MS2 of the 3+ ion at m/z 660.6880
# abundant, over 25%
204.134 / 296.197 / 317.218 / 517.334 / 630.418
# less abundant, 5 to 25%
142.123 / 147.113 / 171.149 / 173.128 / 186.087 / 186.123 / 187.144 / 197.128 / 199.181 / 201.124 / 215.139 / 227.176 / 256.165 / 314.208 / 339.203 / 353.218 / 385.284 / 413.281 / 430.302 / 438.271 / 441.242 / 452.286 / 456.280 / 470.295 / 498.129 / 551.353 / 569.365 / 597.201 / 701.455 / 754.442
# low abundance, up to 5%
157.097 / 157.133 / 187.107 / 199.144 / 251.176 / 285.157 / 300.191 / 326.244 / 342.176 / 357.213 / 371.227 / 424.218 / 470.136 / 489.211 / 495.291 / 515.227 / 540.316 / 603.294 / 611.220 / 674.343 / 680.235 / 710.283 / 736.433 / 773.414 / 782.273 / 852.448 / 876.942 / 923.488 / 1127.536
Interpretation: ITVVGVGQVGM[+15.9949]AC[+47.9847]AISILGK 0.90
Monoisotopic mass: 1979.0431 Da | Precursor error: -0.5 ppm | Intensity explained: 80% | Bonds covered: 15 of 19 | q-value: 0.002 | Observed mass: 1979.042 Da
Peak assignments:
* 147.113 = y1
* 157.097 = int VG
* 171.149 = int VV-CO
* 173.128 = int TV-CO
* 186.087 = int GQ
* 186.123 = y2-H2O
* 187.107 = y2-NH3
* 187.144 = a2
* 197.128 = b2-H2O
* 199.144 = int VV
* 199.181 = int IL-CO
* 201.124 = int TV
* 204.134 = y2
* 215.139 = b2
* 227.176 = int IL
* 256.165 = int VVG
* 285.157 = int VGQ
* 296.197 = b3-H2O
* 300.191 = y3-NH3
* 314.208 = b3
* 317.218 = y3
* 342.176 = int GVGQ
* 357.213 = int TVVG
* 371.227 = int SILG
* 430.302 = y4
* 452.286 = b5-H2O
* 470.295 = b5
* 517.334 = y5
* 551.353 = b6-H2O
* 569.365 = b6
* 630.418 = y6
* 701.455 = y7
* 736.433 = b8-H2O
* 754.442 = b8
* 852.448 = y8
* 923.488 = y9
* 1127.536 = y11

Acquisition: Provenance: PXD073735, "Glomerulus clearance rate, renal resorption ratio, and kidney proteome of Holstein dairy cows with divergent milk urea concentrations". Organism(s): Bos taurus. Sample details: strain: German Holstein; material: kidney cortex and medulla; medium: total mixed ration, 15% crude protein. The digestion used trypsin. Mass spectrometer used: Q Exactive HF.